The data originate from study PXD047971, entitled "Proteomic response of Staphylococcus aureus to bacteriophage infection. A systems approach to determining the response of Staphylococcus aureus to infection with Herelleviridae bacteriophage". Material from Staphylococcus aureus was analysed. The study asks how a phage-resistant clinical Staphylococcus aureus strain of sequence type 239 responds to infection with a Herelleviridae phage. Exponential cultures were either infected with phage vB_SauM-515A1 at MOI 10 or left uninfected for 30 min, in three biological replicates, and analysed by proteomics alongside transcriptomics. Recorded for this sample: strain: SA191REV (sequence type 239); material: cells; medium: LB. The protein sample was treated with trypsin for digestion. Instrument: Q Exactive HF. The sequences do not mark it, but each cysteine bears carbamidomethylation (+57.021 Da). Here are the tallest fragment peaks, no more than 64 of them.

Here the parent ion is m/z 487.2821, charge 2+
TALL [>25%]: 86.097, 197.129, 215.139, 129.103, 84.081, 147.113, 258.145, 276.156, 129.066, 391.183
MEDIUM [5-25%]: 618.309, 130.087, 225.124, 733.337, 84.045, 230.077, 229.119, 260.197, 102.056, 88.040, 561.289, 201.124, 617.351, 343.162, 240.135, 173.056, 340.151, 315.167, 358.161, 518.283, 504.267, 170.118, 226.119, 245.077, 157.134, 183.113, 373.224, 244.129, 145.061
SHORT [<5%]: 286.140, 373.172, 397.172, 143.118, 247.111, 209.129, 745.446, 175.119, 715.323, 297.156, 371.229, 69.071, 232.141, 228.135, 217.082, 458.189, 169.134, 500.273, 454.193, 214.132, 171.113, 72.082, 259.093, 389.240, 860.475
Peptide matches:
#1 LDKVEELK (0.99)
Modified residues: none
Monoisotopic mass: 972.5492 Da
Intensity explained: 42%
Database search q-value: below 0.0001
Observed mass: 972.550 Da
Residues whose order the peaks leave open: none
What each peak is:
m/z 147.113: y1 +K
m/z 260.197: y2 +L
m/z 389.240: y3 +E
m/z 518.283: y4 +E
m/z 617.351: y5 +V
m/z 745.446: y6 +K
m/z 373.224: y6(2+)
m/z 860.475: y7 +D
m/z 229.119: b2 +LD
m/z 129.103: y1-18
m/z 130.087: y1-17
m/z 371.229: y3-18
m/z 500.273: y4-18
m/z 201.124: a2
m/z 340.151: VEE-18 internal
m/z 358.161: VEE internal
m/z 72.082: Imm-V
m/z 84.045: Imm-E-18
m/z 84.081: Imm-K-17
m/z 86.097: Imm-L/I
m/z 88.040: Imm-D
m/z 102.056: Imm-E